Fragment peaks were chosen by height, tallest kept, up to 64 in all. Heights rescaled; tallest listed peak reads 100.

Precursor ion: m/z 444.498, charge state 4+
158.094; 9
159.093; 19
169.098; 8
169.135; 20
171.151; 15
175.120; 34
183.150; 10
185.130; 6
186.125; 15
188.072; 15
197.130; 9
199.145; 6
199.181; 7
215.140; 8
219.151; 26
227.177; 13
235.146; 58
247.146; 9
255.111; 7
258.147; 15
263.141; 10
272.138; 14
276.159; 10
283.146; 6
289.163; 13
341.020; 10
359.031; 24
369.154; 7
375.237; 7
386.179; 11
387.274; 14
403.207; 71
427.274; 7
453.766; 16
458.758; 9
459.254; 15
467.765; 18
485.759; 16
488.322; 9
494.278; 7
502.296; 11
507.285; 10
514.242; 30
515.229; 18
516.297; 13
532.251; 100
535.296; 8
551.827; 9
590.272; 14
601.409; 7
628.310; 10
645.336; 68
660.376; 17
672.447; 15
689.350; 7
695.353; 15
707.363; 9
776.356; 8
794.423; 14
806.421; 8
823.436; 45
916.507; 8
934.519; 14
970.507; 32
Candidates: {"K[Carbamidomethyl]VSWKFTPVLENNR": "60%", "[Carbamidomethyl]-KVSWKFTPVLENNR": "25%"}
The fragments leave the site open.
Neutral mass: 1773.963 Da
Identified fragments (first sequence):
| m/z | ion |
|---|---|
| 158.094 | y1-NH3 |
| 159.093 | Imm-W |
| 169.135 | internal PV-CO |
| 175.120 | y1 |
| 197.130 | internal PV |
| 272.138 | y2-NH3 |
| 289.163 | y2 |
| 386.179 | y3-NH3 |
| 403.207 | y3 |
| 458.758 | b7-H2O²⁺ |
| 459.254 | b7-NH3²⁺ |
| 467.765 | b7²⁺ |
| 507.285 | b8-H2O²⁺ |
| 514.242 | y4-H2O |
| 515.229 | y4-NH3 |
| 532.251 | y4 |
| 628.310 | y5-NH3 |
| 645.336 | y5 |
| 916.507 | b7-H2O |
| 934.519 | b7 |

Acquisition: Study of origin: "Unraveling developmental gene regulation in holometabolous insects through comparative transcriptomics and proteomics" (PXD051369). The sample was taken from Bombyx mori. Recorded for this sample: material: whole animal; time: egg, freshly laid (white); stage: egg. The digest was prepared with trypsin. The peptide ions were fragmented by HCD; the mass spectrometer was Orbitrap Exploris 480.